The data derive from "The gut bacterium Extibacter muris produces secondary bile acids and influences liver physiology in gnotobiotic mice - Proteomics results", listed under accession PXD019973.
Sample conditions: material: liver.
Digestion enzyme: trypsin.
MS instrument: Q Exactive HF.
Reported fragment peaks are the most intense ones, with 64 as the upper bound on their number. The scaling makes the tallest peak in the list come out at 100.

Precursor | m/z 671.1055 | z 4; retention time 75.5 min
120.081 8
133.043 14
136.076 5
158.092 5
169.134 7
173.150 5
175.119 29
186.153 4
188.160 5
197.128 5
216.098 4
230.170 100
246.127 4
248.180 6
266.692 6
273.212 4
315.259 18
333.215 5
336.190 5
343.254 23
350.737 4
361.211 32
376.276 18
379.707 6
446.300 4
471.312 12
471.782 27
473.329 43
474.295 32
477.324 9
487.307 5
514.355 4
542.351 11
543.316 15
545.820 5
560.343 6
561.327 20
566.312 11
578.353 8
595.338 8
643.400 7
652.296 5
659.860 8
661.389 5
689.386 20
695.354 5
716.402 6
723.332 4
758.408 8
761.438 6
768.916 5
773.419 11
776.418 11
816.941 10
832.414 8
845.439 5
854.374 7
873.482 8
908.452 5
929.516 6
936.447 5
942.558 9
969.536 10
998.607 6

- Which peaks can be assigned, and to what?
  y1	175.119
y4	566.312
y5	695.354
y6	832.414
y7(2+)	595.338
y8(2+)	659.860
y9(2+)	716.402
y10(2+)	773.419
y11(2+)	816.941
y12(2+)	873.482
b1	361.211
b2	474.295
b3	561.327
b4	689.386
b5	776.418
b6	936.447
y1-NH3	158.092
b3-H2O	543.316
b5-H2O	758.408
a1	333.215
a2	446.300
a4	661.389
a6	908.452
imm(F)	120.081
imm(C(cam))	133.043
intact tag	230.170

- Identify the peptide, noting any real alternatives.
  [+229.1629]-MISQSC[+57.0215]LSNIEK[+229.1629]HEFIMR (prob. 0.99)

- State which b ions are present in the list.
  b1, b2, b3, b4, b5 and b6.

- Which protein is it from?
  Sulfotransferase 2A8 (Sult2a8, Q8BGL3), residues 227 to 244.

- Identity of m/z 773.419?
  m/z 773.419 is assigned as y10(2+), that is, the last 10 residues (NIEKHEFIMR), charge 2+.